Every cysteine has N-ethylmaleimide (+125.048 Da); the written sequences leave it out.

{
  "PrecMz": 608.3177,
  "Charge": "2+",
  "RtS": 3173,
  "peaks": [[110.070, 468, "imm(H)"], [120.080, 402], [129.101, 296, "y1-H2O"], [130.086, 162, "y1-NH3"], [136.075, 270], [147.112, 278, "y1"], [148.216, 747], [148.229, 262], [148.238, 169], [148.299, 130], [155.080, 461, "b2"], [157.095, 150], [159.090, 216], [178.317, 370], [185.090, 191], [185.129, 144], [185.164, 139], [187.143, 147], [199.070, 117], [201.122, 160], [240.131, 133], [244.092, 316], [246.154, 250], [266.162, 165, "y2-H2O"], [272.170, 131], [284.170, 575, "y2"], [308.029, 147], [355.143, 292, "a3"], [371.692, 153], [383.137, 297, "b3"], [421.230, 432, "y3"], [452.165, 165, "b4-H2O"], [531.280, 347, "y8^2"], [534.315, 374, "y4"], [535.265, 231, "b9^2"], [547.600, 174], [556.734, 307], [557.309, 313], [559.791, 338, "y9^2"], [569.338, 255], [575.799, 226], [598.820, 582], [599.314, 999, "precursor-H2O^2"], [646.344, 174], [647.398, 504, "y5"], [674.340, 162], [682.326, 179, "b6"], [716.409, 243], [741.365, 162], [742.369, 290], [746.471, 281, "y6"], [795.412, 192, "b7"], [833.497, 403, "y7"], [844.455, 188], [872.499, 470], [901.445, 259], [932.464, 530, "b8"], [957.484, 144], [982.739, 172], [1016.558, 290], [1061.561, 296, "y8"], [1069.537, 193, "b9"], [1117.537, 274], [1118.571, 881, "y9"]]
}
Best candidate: PGCSVLLHHK
Assignment confidence: secure, 99%
Mods: only the fixed ones; Molecular formula: C54H86N16O14S; Calculated monoisotopic mass: 1214.6230 Da; Matched intensity: 50%; Backbone bonds with an ion: 9 of 9; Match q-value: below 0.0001; Observed mass: 1214.621 Da; Termini: one end was not made by the enzyme; Order not fixed by the main ion series: none

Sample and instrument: The study covers Yarrowia lipolytica and Rhodotorula toruloides. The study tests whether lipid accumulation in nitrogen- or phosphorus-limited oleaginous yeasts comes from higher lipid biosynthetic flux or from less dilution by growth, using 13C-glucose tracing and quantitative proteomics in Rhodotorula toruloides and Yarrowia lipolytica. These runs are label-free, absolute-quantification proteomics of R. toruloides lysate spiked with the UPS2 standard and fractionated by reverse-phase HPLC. Protease used: trypsin. Precursors were fragmented using HCD.